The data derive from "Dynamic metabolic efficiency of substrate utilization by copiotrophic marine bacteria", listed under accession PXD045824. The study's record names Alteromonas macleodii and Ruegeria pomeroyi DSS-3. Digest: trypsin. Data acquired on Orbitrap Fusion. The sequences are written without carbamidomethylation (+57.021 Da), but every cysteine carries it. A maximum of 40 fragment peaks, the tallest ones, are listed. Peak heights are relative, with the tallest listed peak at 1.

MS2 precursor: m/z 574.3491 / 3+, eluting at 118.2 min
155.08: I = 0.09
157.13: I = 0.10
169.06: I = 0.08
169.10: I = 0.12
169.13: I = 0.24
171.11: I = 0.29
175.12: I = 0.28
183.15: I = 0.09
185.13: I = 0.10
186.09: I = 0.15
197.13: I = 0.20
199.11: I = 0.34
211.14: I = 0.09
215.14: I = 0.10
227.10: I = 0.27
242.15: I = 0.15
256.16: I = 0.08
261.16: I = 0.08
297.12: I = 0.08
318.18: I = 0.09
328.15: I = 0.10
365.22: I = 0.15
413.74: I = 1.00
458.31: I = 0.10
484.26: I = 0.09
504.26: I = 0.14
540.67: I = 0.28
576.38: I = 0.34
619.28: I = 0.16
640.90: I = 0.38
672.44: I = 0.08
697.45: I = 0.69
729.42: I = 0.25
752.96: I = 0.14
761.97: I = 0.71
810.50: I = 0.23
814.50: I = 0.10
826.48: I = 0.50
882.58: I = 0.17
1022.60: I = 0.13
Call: TPEIELRPITILIGR
Confidence: secure
Chemical formula: C78H137N21O22
Calculated mass: 1720.0247 Da
Explained intensity: 55%
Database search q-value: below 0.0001
From protein: Endonuclease GajA/Old nuclease/RecF-like AAA domain-containing protein (SPO1693, Q5LSS3)
Residues: 16-30
Species: Ruegeria pomeroyi
Observed mass: 1720.025 Da
Residues whose order the peaks leave open: L6-R7, P8-I9, T10-I11, L12-G14
Assignments:
a2: 171.11
y1: 175.12
internal-PI-CO: 183.15
internal-IT-H2O: 197.13
b2: 199.11
internal-PI: 211.14
internal-IT: 215.14
internal-PE: 227.10
b3: 328.15
y4: 458.31
y14^3: 540.67
y10^2: 576.38
y11^2: 640.90
y6: 672.44
y12^2: 697.45
y13-H2O^2: 752.96
y13^2: 761.97
y14^2: 810.50
y8: 882.58